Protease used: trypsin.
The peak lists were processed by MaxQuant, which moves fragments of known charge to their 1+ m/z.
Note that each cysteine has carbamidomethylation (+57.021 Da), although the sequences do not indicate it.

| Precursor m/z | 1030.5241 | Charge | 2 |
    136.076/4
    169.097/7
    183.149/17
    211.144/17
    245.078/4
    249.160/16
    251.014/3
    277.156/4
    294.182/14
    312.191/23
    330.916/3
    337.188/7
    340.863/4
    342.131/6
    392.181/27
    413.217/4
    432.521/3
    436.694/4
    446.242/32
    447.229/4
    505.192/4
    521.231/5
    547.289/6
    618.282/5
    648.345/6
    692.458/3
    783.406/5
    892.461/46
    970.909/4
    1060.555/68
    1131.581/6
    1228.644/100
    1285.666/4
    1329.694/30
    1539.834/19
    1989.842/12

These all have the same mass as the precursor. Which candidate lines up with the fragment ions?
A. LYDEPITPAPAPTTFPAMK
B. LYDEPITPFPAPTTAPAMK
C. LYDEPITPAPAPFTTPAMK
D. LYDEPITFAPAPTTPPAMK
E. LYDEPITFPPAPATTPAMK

LYDEPITPAPAPFTTPAMK (C). b and y ions matched: 11 for A, 10 for B, 13 for C, 9 for D and 11 for E.

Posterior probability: 0.99
Annotated peaks:
136.076	imm(Y)
169.097	internal PA
183.149	internal PI-CO
211.144	internal PI
245.078	internal DE
249.160	a2
277.156	b2
294.182	internal PIT-H2O
312.191	internal PIT
337.188	internal PAPA
342.131	internal DEP
392.181	b3
446.242	y4
447.229	internal PFTT
505.192	internal YDEP
521.231	b4
547.289	y5
618.282	b5
648.345	y6
892.461	y8
1060.555	y10
1131.581	y11
1228.644	y12
1329.694	y13
1539.834	y15